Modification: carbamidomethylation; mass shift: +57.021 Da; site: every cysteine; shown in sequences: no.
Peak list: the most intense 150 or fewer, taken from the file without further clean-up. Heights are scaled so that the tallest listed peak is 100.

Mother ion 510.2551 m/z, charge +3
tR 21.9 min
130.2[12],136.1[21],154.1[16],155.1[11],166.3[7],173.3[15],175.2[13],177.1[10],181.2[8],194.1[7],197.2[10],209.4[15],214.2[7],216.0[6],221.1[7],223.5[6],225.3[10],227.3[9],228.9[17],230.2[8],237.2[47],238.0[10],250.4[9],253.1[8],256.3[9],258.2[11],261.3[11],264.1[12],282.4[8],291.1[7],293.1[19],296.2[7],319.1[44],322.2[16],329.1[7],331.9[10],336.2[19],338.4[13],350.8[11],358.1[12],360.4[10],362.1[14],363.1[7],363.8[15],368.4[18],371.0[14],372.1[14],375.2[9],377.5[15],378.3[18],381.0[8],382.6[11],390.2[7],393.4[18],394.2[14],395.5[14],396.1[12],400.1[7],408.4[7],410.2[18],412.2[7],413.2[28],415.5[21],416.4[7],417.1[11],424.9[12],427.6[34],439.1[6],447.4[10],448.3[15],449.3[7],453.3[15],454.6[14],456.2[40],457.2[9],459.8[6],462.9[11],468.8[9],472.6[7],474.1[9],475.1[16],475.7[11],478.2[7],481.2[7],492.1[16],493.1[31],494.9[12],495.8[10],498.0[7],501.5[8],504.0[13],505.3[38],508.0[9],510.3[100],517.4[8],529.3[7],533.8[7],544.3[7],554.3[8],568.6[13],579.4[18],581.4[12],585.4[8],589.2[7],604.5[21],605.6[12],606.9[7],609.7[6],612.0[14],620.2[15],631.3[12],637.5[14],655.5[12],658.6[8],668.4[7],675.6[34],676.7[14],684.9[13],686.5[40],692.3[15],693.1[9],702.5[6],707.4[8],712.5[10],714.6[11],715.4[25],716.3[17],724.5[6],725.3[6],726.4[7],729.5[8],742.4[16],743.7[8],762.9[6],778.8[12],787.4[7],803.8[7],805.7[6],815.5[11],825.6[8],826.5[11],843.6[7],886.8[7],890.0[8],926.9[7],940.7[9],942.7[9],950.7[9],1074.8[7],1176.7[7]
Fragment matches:
- y_1 +R, 175.2
- y_3 +SG, 319.1
- y_4 +H, 456.2
- y_4++, 228.9
- y_5 +E, 585.4
- y_6 +T, 686.5
- y_7 +T, 787.4
- y_8++ +Y, 475.7
- y_12++, 715.4
- b_2 +VP, 197.2
- b_5 +RPE, 579.4
- b_6 +Y, 742.4
- b_7 +T, 843.6
- imm. Y, 136.1
- y_4 isotope, 457.2
Peptide matches: {"VPRPEYTTEHSGR": "99%"}
Elemental formula: C65H101N21O22; Monoisotopic mass: 1527.7430 Da; Precursor mass error: +0.3 ppm; Share of listed intensity explained: 15%; Bonds covered: 9 of 12; Organism: Deinococcus radiodurans; Precursor neutral mass: 1527.743 Da

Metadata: Protease for the digest: trypsin. Precursor fragmentation: HCD. MS2 resolution: low (0.5 m/z tolerance).